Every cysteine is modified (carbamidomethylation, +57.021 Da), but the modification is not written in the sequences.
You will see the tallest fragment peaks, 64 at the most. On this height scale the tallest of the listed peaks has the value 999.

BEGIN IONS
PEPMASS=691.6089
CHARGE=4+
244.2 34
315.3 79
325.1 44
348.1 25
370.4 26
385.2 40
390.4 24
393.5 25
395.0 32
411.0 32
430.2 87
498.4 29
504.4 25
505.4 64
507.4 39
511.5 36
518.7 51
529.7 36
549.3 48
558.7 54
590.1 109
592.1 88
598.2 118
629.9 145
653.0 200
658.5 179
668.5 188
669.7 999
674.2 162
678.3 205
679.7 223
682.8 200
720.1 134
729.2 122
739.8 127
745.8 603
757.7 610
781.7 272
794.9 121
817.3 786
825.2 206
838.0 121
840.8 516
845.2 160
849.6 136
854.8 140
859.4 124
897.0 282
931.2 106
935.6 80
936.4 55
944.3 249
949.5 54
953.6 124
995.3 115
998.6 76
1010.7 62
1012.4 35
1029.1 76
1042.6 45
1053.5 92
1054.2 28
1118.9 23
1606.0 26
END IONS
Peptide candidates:
#1 NHE(+14.02)EEVKGLQAQIASSGLTVEVDAPK (0.45)
#2 NHEE(+14.02)EVKGLQAQIASSGLTVEVDAPK (0.20)
#3 NHEEE(+14.02)VKGLQAQIASSGLTVEVDAPK (0.15)
#4 something unlisted (0.20)
The doubt is over which residue is modified.
Annotated peaks (top candidate):
  244.2 y2
  315.3 y3
  430.2 y4
  529.7 y5
  658.5 y6
  558.7 y11^2+
  590.1 b10^2+
  781.7 b14^2+
  825.2 b15^2+
  897.0 b17^2+
  669.7 b19^3+
  1053.5 b20^2+
  817.3 b23^3+
  840.8 b24^3+
  511.5 y5-H2O
  1010.7 y10-H2O
  507.4 b4-NH3
  995.3 b19-H2O^2+
  745.8 b13^2+ or b21^3+
  757.7 y7 or y15^2+
  953.6 b18^2+ or y9-H2O

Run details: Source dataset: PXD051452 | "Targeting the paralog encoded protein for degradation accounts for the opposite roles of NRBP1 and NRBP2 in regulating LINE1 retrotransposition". This one is from Homo sapiens. CHAPS lysis, anti-NRBP1/2 or IgG immunoprecipitation on Protein G Dynabeads, 4–12% Bis-Tris gel, in-gel trypsin digestion; nanoLC C18 on LTQ Orbitrap XL (TOP5) or Orbitrap Elite (TOP25), data-dependent acquisition. Sample details: strain: MCF-7; material: cells; extract: immunoprecipitate, in-gel trypsin digest. Proteins were digested with trypsin. Expect fragment mass errors of up to 0.5 m/z.